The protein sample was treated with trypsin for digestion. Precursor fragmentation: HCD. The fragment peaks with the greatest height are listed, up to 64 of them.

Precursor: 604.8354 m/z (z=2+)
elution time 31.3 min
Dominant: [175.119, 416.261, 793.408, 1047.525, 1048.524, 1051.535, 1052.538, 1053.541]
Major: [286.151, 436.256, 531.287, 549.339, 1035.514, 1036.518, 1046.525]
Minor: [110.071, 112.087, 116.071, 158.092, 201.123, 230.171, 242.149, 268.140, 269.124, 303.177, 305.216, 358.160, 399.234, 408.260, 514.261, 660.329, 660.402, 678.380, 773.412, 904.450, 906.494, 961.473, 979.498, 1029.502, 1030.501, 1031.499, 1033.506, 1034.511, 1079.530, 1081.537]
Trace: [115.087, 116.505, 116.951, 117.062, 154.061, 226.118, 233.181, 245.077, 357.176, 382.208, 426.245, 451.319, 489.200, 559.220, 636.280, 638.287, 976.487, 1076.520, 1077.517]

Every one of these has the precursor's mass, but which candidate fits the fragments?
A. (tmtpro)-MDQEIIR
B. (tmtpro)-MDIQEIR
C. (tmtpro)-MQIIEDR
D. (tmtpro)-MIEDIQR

Candidate D.

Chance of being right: 0.99
Assignments:
m/z 112.09: immonium R-NH3
m/z 158.09: y1-NH3
m/z 175.12: y1
m/z 286.15: y2-NH3
m/z 303.18: y2
m/z 305.22: whole tag
m/z 357.18: internal DIQ
m/z 358.16: internal IED
m/z 399.23: y3-NH3
m/z 408.26: a1
m/z 416.26: y3
m/z 436.26: b1
m/z 514.26: y4-NH3
m/z 531.29: y4
m/z 549.34: b2
m/z 660.33: y5
m/z 678.38: b3
m/z 773.41: y6
m/z 793.41: b4
m/z 906.49: b5